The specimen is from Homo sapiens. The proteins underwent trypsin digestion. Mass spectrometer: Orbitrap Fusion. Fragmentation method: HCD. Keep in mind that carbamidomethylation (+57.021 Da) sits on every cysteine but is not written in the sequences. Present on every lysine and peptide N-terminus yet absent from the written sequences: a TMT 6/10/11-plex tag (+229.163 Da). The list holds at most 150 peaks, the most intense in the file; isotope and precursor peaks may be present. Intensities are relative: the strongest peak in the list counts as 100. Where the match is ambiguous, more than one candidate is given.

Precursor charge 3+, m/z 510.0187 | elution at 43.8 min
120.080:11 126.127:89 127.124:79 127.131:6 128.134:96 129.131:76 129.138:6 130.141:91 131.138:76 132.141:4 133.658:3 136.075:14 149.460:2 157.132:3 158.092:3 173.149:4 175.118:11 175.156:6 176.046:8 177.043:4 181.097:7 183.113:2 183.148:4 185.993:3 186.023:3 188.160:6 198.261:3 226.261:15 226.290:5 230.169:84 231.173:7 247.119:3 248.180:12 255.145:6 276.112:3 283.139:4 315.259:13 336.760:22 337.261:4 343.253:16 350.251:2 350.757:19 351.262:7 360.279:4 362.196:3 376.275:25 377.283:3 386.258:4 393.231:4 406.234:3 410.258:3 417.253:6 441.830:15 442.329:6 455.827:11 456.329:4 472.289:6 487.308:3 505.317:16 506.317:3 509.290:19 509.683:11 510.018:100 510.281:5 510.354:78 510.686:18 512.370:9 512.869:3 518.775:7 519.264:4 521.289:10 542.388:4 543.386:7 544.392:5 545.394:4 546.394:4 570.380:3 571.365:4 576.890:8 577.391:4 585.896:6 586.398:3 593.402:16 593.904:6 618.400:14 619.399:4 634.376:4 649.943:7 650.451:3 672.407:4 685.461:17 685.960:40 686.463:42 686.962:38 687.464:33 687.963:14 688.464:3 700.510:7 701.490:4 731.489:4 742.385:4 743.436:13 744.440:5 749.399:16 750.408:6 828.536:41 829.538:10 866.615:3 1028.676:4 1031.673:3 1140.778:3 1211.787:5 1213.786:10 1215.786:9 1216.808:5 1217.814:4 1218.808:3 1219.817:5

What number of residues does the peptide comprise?
Residue count: 7.

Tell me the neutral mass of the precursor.
Subtract 1.00728 from the m/z and multiply the result by 3: 1527.034 Da.

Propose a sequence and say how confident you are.
LKPLLEK (good)

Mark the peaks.
376.275 -> y1 | 505.317 -> y2 | 618.400 -> y3 | 731.489 -> y4 | 828.536 -> y5 | 593.402 -> y6++ | 343.253 -> b1 | 700.510 -> b2 | 350.757 -> b2++ | 455.827 -> b4++ | 512.370 -> b5++ | 576.890 -> b6++ | 487.308 -> y2-H2O | 315.259 -> a1 | 510.018 -> p+++ | 230.169 -> whole tag | 126.127 -> reporter ion | 127.124 -> reporter ion | 127.131 -> reporter ion | 128.134 -> reporter ion | 129.131 -> reporter ion | 129.138 -> reporter ion | 130.141 -> reporter ion | 131.138 -> reporter ion | 132.141 -> reporter ion isotope | 231.173 -> whole tag isotope | 351.262 -> b2++ isotope | 456.329 -> b4++ isotope | 506.317 -> y2 isotope | 510.354 -> p+++ isotope | 510.686 -> p+++ 2nd isotope | 512.869 -> b5++ isotope | 577.391 -> b6++ isotope | 593.904 -> y6++ isotope | 619.399 -> y3 isotope | 829.538 -> y5 isotope

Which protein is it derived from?
Transcription factor HES-2 (HES2, Q9Y543), residues 17 to 23; it is shared, with other genes numbering 4.